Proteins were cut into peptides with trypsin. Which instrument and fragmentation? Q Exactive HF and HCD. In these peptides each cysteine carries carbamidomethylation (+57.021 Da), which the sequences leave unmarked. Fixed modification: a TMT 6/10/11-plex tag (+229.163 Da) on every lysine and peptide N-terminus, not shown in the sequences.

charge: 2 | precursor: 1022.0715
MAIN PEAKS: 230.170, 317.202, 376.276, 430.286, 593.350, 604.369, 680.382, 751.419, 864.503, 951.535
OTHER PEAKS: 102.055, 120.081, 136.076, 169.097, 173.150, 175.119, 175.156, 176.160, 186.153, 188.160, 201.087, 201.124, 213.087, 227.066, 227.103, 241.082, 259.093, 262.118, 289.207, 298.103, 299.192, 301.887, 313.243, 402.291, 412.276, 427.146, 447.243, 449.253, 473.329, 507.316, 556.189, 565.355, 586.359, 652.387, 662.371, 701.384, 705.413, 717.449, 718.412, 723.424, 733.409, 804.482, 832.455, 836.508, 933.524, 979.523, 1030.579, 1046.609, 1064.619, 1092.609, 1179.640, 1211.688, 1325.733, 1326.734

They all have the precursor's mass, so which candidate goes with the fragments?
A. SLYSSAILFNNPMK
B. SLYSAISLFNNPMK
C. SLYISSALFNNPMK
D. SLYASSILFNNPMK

Option B: SLYSAISLFNNPMK.

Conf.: very strong
Identified fragments: 120.081: imm(F), 136.076: imm(Y), 201.124: internal IS, 230.170: cleaved tag, 262.118: internal FN, 289.207: a1, 317.202: b1, 376.276: y1, 402.291: a2, 412.276: b2-H2O, 430.286: b2, 507.316: y2, 565.355: a3, 586.359: y3-H2O, 593.350: b3, 604.369: y3, 652.387: a4, 662.371: b4-H2O, 680.382: b4, 701.384: y4-NH3, 718.412: y4, 723.424: a5, 733.409: b5-H2O, 751.419: b5, 832.455: y5, 836.508: a6, 864.503: b6, 933.524: b7-H2O, 951.535: b7, 979.523: y6, 1046.609: b8-H2O, 1064.619: b8, 1092.609: y7, 1179.640: y8, 1211.688: b9, 1325.733: b10, 1326.734: b10 isotope